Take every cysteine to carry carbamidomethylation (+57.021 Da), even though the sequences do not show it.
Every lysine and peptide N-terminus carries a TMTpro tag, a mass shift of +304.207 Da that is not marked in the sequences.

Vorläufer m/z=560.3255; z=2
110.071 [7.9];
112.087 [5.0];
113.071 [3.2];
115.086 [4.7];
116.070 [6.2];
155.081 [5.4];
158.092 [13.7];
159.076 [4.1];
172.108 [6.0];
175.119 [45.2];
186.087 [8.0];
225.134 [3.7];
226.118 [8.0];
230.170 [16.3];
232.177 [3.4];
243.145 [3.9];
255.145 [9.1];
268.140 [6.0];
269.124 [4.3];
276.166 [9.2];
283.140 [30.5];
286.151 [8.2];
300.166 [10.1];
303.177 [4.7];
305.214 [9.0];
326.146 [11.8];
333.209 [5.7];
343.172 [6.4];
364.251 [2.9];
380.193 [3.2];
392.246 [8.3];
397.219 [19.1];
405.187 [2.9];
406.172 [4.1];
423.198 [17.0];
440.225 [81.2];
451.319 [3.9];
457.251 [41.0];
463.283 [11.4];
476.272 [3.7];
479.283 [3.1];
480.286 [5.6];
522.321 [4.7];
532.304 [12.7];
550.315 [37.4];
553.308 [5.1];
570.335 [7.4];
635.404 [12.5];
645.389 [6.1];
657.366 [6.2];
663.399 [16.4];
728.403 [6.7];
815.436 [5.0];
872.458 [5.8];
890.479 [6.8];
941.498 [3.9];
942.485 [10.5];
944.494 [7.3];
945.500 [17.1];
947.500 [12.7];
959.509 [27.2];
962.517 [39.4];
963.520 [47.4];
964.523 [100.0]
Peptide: SASLPGQR, 0.99
Calculated mass: 1118.6369 Da
Mass error: -0.4 ppm
Matched intensity: 44%
Bonds covered: 6 of 7
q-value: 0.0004
Neutral mass: 1118.636 Da
Residues the ladder does not order: P5-G6
Marked peaks: y1 at 175.119 | y2 at 303.177 | y4 at 457.251 | y5 at 570.335 | y6 at 657.366 | y7 at 728.403 | b1 at 392.246 | b2 at 463.283 | b3 at 550.315 | b4 at 663.399 | y1-NH3 at 158.092 | y2-NH3 at 286.151 | y3-NH3 at 343.172 | y4-NH3 at 440.225 | y5-NH3 at 553.308 | b3-H2O at 532.304 | b4-H2O at 645.389 | a1 at 364.251 | a3 at 522.321 | a4 at 635.404 | int. PGQ at 283.140 | imm(R-NH3) at 112.087 | cleaved tag at 305.214

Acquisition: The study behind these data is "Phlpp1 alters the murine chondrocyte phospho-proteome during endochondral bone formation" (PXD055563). Sample source (organism): Mus musculus. Proteolytic enzyme: trypsin. Measured on Orbitrap Fusion Lumos.